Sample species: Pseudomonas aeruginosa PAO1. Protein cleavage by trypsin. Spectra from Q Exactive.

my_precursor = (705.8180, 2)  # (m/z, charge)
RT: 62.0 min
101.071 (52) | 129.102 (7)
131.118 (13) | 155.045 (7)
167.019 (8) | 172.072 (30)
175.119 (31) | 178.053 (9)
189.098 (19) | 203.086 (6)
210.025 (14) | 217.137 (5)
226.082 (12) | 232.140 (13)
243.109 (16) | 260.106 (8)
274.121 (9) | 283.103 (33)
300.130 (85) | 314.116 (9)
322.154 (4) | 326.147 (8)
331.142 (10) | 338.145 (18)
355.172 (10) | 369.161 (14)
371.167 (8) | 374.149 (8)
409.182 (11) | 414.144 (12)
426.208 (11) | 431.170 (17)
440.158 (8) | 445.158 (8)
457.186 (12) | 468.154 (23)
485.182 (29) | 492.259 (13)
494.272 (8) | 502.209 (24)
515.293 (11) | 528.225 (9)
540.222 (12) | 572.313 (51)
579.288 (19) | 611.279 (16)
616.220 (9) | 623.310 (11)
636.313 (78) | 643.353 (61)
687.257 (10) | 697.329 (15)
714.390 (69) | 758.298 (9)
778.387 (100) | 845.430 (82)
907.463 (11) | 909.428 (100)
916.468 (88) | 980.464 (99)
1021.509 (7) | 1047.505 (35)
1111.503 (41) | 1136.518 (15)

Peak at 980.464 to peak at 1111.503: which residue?
The spacing comes out at 131.039. That corresponds to methionine (M), residue mass 131.040.

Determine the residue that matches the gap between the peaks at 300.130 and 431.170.
The gap amounts to 131.040; the matching residue is methionine (M) at residue mass 131.040.

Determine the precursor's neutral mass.
1409.621 Da [(m/z − 1.00728) × 2].

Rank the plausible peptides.
1) GNQMAMAAGSAVM[Oxidation]R [99%]

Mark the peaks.
101.071 immonium Q
155.045 b2-NH3
172.072 b2
175.119 y1
203.086 int. MA
243.109 int. NQ
260.106 int. QM
283.103 b3-NH3
300.130 b3
322.154 y2
331.142 int. QMA
374.149 int. NQM
414.144 b4-NH3
431.170 b4
485.182 b5-NH3
492.259 y4
502.209 b5
515.293 y5-CH4SO
572.313 y6-CH4SO
579.288 y5
611.279 y12-H2O(2+)
616.220 b6-NH3
636.313 y6
643.353 y7-CH4SO
687.257 b7-NH3
714.390 y8-CH4SO
758.298 b8-NH3
778.387 y8
845.430 y9-CH4SO
909.428 y9
916.468 y10-CH4SO
980.464 y10
1047.505 y11-CH4SO
1111.503 y11
Probable second peptide in the scan: LC[Carbamidomethyl]DNGQVEYVGR (2+, m/z 705.33): y2 232.140, b2 274.121, y4 494.272, y5 623.310, y8 907.463, y9 1021.509